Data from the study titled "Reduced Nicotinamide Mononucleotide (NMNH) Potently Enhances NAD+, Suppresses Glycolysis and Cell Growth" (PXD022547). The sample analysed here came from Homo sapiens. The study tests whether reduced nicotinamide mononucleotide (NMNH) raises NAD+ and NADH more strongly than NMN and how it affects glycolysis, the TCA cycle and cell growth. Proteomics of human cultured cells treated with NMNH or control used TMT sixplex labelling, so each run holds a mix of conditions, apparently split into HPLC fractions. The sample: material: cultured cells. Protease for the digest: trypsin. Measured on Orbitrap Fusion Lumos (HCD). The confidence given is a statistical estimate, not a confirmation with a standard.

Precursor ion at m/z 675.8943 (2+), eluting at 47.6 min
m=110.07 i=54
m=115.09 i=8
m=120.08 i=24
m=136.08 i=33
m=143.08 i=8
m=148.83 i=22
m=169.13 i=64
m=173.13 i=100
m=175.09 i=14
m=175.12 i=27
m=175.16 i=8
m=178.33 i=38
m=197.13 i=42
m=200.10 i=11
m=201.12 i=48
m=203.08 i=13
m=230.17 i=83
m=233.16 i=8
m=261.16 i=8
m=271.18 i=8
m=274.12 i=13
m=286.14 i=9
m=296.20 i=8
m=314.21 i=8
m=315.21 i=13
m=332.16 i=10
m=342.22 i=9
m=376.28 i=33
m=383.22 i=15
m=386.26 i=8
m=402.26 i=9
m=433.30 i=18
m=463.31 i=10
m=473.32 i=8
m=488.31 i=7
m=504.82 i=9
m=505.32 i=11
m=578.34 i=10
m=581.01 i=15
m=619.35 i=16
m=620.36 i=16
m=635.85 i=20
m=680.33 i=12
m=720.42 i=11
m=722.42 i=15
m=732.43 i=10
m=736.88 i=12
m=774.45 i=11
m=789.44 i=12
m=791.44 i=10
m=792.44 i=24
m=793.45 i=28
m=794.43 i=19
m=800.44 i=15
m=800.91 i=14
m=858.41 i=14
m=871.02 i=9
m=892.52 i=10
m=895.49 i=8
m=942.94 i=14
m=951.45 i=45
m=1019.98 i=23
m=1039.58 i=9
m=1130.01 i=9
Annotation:
120.08: imm. F
173.13: a2
201.12: b2
230.17: tag ion
296.20: b3-H2O
314.21: b3
376.28: y1
433.30: y2
619.35: y4
720.42: y5
732.43: b7
789.44: b8
791.44: y6
Candidate sequences:
  TVIFVATGEGK[TMT6plex]	high, 99%
Modifications: a TMT 6/10/11-plex tag on K11; Calculated monoisotopic mass: 1349.7758 Da; Precursor mass error: -1.3 ppm; Matched intensity: 31%; Bond coverage: 8 of 10; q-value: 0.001; Taxon: Homo sapiens; Precursor neutral mass: 1349.774 Da